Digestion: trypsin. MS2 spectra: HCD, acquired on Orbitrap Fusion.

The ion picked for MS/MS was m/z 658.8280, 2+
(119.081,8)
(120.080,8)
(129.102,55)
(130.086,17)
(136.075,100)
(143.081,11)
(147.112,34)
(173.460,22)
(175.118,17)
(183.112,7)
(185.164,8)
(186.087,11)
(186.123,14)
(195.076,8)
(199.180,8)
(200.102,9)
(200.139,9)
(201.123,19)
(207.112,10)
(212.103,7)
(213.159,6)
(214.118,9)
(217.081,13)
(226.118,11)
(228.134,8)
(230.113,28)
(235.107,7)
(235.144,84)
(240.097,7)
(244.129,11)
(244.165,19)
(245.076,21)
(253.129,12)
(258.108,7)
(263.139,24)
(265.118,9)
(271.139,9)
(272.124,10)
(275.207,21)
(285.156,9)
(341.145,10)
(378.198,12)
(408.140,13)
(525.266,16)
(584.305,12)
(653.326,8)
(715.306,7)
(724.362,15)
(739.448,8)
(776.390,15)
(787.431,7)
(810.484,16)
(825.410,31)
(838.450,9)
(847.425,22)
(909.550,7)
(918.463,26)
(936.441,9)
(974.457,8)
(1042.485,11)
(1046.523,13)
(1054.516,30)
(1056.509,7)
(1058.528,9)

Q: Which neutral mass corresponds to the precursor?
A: 1315.641 Da, calculated as (m/z − 1.00728) × 2.

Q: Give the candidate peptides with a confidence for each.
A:
1. YVTQTAQFGSSK (99%)

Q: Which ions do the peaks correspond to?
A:
120.080  immonium F
129.102  y1-H2O
130.086  y1-NH3
136.075  immonium Y
147.112  y1
235.144  a2
263.139  b2
378.198  y4
525.266  y5
653.326  y6
724.362  y7
825.410  y8
936.441  y9-NH3
1054.516  y10

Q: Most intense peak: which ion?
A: m/z 136.075 represents immonium Y, namely the immonium ion of tyrosine.

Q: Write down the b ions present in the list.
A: b2.

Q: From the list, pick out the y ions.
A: y1, y4, y5, y6, y7, y8 and y10.